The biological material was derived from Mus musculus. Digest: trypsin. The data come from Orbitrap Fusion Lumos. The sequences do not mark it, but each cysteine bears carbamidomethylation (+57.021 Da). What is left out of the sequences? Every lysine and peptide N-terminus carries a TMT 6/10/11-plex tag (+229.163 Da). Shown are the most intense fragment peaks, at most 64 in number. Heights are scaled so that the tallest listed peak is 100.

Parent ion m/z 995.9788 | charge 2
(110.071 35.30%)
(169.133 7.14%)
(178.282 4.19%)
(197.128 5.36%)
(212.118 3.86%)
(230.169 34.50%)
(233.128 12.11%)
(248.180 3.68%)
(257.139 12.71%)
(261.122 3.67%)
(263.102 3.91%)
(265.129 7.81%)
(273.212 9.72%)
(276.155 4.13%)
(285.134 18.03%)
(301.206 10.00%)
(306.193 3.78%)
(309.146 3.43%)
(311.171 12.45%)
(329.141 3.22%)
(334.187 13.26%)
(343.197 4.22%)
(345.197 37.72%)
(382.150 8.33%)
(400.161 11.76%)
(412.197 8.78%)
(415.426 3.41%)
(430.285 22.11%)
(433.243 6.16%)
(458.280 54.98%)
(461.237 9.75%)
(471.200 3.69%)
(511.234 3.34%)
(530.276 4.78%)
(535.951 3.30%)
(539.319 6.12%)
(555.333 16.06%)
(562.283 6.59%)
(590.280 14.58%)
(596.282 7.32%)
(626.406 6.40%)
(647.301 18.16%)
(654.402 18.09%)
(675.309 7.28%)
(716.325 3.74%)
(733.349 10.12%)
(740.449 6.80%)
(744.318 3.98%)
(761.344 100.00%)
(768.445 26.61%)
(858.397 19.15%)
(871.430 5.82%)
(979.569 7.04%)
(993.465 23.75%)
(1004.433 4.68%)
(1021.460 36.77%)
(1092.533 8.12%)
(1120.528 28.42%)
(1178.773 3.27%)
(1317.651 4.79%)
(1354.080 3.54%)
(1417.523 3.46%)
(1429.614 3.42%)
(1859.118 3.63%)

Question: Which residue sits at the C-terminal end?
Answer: Valine, i.e. V.

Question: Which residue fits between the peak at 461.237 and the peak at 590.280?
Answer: Between the peaks lies a gap of 129.043, matching glutamate (E), for which the residue mass is 129.043.

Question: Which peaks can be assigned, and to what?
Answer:
immonium H: 110.071
whole tag: 230.169
a1: 273.212
y3: 276.155
b1: 301.206
internal PVH: 334.187
internal HFD: 400.161
a2: 433.243
b2: 461.237
internal HFDA: 471.200
a3: 562.283
b3: 590.280
internal PVHFD: 596.282
b4: 647.301
y6: 675.309
a5: 733.349
b5-NH3: 744.318
b5: 761.344
b6: 858.397
y8: 871.430
a7: 993.465
b7-NH3: 1004.433
b7: 1021.460
a8: 1092.533
b8: 1120.528

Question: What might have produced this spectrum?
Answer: ACEGNPYVPVHFDASV (confidence 99%)

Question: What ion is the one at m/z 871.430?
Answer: Ion: y8. m/z: 871.430. Corresponds to the last 8 residues (PVHFDASV), charge 1+.

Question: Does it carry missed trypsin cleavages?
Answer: Missed sites: 0.